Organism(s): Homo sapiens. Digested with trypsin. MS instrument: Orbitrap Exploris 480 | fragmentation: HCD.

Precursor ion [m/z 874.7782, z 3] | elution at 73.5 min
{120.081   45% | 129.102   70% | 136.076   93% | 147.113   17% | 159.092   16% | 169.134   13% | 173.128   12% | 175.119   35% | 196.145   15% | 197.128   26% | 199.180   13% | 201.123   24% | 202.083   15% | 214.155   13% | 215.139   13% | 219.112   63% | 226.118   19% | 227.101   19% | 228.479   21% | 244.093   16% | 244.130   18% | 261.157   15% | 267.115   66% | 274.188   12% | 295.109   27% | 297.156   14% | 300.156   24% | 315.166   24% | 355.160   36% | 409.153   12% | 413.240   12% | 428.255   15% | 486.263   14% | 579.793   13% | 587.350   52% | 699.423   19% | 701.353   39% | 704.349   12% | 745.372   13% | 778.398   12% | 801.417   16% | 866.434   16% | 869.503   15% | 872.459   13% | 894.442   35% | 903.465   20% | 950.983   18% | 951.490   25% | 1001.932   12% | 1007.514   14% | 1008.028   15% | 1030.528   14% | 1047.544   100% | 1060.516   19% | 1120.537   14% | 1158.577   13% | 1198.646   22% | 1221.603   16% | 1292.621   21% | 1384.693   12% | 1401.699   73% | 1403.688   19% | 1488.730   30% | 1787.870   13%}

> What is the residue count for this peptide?
23 residues.

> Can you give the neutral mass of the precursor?
Mass (neutral) 2621.313 Da, computed as (m/z − 1.00728) × 3.

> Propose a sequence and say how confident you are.
YMNSLLIGELSPEQPSFEPTKNK (prob. 99%)

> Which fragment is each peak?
{"imm. F": 120.081, "y1-H2O": 129.102, "imm. Y": 136.076, "y1": 147.113, "internal SL-CO": 173.128, "internal SL": 201.123, "internal NS": 202.083, "internal QP": 226.118, "internal PE": 227.101, "y2-NH3": 244.130, "y2": 261.157, "a2": 267.115, "b2": 295.109, "internal NSL-H2O": 297.156, "internal IGE": 300.156, "internal NSL": 315.166, "internal PEQ": 355.160, "b3": 409.153, "internal LIGE": 413.240, "y10-NH3^2": 579.793, "y5": 587.350, "y12^2": 701.353, "y14^2": 801.417, "y16^2": 894.442, "y17^2": 950.983, "y17^2+i": 951.490, "y9": 1047.544, "y10-NH3": 1158.577, "y12": 1401.699, "y13": 1488.730, "y16": 1787.870}

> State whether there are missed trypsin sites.
1 left uncut: after K21.

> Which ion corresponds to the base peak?
The identity of the m/z 1047.544 peak is y9: the last 9 residues (PSFEPTKNK), charge 1+.

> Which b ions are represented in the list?
b2 and b3.